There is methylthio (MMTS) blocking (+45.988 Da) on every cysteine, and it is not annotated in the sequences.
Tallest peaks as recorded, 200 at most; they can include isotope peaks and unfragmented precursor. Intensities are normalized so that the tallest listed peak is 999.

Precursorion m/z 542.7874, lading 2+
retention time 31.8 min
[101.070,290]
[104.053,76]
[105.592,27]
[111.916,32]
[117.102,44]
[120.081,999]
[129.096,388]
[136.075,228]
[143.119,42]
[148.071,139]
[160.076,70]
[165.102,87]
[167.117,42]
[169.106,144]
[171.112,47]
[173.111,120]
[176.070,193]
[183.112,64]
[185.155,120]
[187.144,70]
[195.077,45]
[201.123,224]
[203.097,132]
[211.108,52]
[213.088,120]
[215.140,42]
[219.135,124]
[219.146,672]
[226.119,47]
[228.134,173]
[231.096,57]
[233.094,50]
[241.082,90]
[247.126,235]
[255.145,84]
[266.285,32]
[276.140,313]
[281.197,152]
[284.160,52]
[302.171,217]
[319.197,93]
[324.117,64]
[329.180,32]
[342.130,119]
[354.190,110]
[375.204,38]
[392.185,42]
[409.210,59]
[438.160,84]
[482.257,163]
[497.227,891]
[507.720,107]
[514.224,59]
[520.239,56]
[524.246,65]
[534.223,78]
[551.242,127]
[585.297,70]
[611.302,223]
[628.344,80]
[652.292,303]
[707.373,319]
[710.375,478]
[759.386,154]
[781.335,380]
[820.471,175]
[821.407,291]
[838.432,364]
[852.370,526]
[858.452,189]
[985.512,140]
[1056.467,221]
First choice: VFQVEYATK
ID confidence: firm
Competing matches: none
Share of listed intensity explained: 36% | Backbone bonds with an ion: 6 of 8 | Protein: Proteasome subunit alpha type (Psma3, A0AAD8CG44) | Measured neutral mass: 1083.560 Da
What each peak is: Q immonium (101.070), F immonium (120.081), Y immonium (136.075), a2 (219.146), y3-NH3 (302.171), y3 (319.197), b3 (375.204), int. VEY (392.185), y4 (482.257), int. QVEY (520.239), b5-H2O (585.297), y5 (611.302), y6 (710.375), y7-NH3 (821.407), y7 (838.432), y8 (985.512)

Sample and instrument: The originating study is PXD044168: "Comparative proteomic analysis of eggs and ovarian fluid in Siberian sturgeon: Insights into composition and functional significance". The sample analysed here came from Acipenser baerii. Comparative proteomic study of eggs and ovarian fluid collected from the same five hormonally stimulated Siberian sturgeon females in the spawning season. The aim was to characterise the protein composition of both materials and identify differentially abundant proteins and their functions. Digest: trypsin. Note that the instrument was Orbitrap Exploris 480.